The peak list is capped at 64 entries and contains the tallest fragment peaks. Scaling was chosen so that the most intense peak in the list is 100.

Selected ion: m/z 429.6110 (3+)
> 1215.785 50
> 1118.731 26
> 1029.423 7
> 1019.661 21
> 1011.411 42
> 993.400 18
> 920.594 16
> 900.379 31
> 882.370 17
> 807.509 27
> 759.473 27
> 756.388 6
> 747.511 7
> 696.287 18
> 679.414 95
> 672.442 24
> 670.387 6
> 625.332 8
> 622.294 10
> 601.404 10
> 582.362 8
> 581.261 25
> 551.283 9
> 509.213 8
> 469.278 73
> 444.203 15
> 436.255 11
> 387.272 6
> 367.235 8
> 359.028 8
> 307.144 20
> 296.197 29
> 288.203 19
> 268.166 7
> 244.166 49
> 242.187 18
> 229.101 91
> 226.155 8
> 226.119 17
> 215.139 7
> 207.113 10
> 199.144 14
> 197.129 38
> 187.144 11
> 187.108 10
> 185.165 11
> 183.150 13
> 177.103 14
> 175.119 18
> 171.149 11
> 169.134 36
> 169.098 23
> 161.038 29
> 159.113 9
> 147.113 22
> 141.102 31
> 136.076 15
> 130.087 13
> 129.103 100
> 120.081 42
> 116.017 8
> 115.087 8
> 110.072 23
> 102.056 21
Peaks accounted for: y1 = 147.113 | y2 = 244.166 | y4 = 469.278 | y5 = 582.362 | y6 = 679.414 | y7 = 807.509 | y8 = 920.594 | y9 = 1019.661 | y10 = 1118.731 | y11 = 1215.785 | b2 = 169.098 | b3 = 268.166 | b4 = 367.235 | y1-H2O = 129.103 | y1-NH3 = 130.087 | y2-H2O = 226.155 | b6-NH3 2+ = 296.197 | a2 = 141.102 | int(PLPQ) = 436.255
ID: APVVLKPLPQPK
ID confidence: firm
Molecular formula: C62H107N15O14; Calculated monoisotopic mass: 1285.8122 Da; Error: -0.8 ppm; Organism: Trypanosoma brucei; Neutral mass: 1285.811 Da; Order not shown by the fragments: P9-Q10

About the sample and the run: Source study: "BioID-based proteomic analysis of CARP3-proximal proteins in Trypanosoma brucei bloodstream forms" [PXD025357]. Origin (species): Trypanosoma brucei. The sample: material: cells; time: bloodstream form. Protease for the digest: trypsin. What were the spectra measured on? Q Exactive. The software merged each recognised isotope cluster into one peak at charge 1.